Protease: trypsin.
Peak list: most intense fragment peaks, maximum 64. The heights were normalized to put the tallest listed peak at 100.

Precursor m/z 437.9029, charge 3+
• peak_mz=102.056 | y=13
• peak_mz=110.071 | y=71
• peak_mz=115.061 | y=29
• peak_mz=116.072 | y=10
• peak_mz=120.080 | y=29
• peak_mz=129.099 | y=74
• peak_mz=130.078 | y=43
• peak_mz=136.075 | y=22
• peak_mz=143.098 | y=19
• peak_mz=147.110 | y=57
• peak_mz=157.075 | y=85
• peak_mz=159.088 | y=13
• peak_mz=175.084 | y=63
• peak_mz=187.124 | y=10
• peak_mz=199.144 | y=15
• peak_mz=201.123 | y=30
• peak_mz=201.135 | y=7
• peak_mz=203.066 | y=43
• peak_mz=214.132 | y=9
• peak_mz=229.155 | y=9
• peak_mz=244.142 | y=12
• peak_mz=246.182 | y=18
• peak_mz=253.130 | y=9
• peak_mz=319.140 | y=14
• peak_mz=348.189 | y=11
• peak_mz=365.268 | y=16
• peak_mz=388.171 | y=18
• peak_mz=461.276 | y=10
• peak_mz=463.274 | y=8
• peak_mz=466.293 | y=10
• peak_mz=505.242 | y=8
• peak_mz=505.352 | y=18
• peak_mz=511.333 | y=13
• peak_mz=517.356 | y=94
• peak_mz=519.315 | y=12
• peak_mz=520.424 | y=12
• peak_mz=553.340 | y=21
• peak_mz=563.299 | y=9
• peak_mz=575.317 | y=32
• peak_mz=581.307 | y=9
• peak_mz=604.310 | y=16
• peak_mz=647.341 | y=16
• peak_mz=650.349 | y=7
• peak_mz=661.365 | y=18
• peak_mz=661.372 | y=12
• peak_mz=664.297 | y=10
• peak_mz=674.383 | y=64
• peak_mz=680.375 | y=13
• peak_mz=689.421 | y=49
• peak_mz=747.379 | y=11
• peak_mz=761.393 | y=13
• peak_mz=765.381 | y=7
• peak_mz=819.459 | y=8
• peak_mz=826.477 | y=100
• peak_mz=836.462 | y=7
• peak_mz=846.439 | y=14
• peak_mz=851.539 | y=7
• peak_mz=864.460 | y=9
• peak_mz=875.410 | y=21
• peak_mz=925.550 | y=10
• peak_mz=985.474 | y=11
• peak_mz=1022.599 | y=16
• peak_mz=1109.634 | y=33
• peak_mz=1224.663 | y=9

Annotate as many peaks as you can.
147.110,y1+
246.182,y2+
519.315,y5+
689.421,y7+
826.477,y8+
925.550,y9+
463.274,y9++
1022.599,y10+
1109.634,y11+
1224.663,y12+
203.066,b2+
229.155,y2-NH3+
110.071,imm(H)

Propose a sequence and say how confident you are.
SDSPVHGLSSVVK (0.99)